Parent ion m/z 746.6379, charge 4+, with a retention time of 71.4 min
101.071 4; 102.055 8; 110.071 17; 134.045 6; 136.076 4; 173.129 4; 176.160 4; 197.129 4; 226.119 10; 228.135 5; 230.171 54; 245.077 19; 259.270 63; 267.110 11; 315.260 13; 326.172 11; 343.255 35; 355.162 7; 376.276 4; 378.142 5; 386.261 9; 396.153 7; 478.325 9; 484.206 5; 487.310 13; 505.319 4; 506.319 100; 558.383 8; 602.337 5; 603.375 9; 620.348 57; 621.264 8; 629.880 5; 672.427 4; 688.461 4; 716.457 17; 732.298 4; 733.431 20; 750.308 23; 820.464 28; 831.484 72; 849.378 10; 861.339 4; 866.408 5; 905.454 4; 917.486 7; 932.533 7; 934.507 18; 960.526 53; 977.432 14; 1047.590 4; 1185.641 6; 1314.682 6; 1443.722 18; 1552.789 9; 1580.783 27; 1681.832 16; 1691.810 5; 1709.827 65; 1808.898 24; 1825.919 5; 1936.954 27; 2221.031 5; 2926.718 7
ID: [TMT6plex]-IYPLDEPQEEHEVQLNSLK[TMT6plex]ED
Conf.: high
Modified residues: a TMT 6/10/11-plex tag on the N-terminus and a TMT 6/10/11-plex tag on K19
Elemental formula: C126[13C]8H209N29[15N]2O45
Explained intensity: 85%
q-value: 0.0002
Species: Bacillus subtilis
Measured neutral mass: 2982.522 Da
Fragment annotation:
  134.045 y1
  620.348 y3
  733.431 y4
  820.464 y5
  934.507 y6
  1047.590 y7
  343.255 b1
  506.319 b2
  603.375 b3
  716.457 b4
  831.484 b5
  960.526 b6
  1185.641 b8
  1314.682 b9
  1443.722 b10
  1580.783 b11
  1709.827 b12
  1808.898 b13
  1936.954 b14
  245.077 y2-H2O
  602.337 y3-H2O
  917.486 y6-NH3
  1691.810 b12-H2O
  315.260 a1
  478.325 a2
  688.461 a4
  932.533 a6
  1552.789 a11
  1681.832 a12
  226.119 int(PQ)
  228.135 int(VQ)
  267.110 int(EH)
  326.172 int(PLD)
  355.162 int(EPQ)
  378.142 int(EEH-H2O)
  396.153 int(EEH)
  484.206 int(EPQE)
  487.310 int(K[TMT6plex]E)
  558.383 int(SLK[TMT6plex])
  621.264 int(PQEEH)
  672.427 int(NSLK[TMT6plex])
  750.308 int(PQEEHE)
  101.071 imm. Q
  102.055 imm. E
  110.071 imm. H
  136.076 imm. Y
  230.171 whole tag

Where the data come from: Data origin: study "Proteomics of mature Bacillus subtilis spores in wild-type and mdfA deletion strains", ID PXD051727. The material is from Bacillus subtilis PY79. Sample details: strain: PY79; material: mature spores; extract: high pH reversed-phase peptide fraction; fraction: 1. Proteolytic enzyme: trypsin. Instrument of acquisition: Orbitrap Fusion.